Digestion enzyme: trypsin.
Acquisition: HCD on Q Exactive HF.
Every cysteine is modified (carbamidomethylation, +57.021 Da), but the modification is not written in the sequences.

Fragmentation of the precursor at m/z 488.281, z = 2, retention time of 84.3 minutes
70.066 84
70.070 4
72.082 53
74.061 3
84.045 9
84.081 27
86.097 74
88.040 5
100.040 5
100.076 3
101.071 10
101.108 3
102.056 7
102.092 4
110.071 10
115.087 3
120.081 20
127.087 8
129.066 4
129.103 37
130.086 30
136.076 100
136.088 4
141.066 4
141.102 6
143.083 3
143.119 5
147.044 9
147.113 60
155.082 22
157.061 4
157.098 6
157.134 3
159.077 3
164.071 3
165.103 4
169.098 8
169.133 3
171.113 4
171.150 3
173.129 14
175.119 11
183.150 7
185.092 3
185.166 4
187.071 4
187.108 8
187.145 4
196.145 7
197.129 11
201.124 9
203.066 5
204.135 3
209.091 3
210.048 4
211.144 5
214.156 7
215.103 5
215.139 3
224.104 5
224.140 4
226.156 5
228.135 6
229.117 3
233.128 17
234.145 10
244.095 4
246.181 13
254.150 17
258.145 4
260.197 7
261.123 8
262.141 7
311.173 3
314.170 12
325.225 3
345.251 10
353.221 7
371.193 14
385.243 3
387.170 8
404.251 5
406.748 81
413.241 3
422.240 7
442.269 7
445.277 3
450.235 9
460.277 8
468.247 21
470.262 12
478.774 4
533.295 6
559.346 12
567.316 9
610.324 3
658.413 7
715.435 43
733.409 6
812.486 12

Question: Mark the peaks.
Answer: y1 +K = 147.113, y2 +V = 246.181, y3 +V = 345.251, y4 +D = 460.277, y5 +V = 559.346, y6 +V = 658.413, y7 +G = 715.435, y8 +P = 812.486, y8^2 = 406.748, b2 +YP = 261.123, y1-H2O = 129.103, y1-NH3 = 130.086, y4-H2O = 442.269, a2 = 233.128, internal-PG-CO = 127.087, internal-PG = 155.082, internal-GV = 157.098, internal-VD-CO = 187.108, internal-VD = 215.103, internal-PGV = 254.150, internal-VVD = 314.170, internal-PGVV = 353.221, internal-GVVD = 371.193, internal-VVDV = 413.241, internal-PGVVD = 468.247, internal-PGVVDV = 567.316, imm P = 70.066, imm V = 72.082, imm K-NH3 = 84.081, imm D = 88.040, imm K = 101.108, imm Y = 136.076

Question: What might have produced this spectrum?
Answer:
1. YPGVVDVVK, firm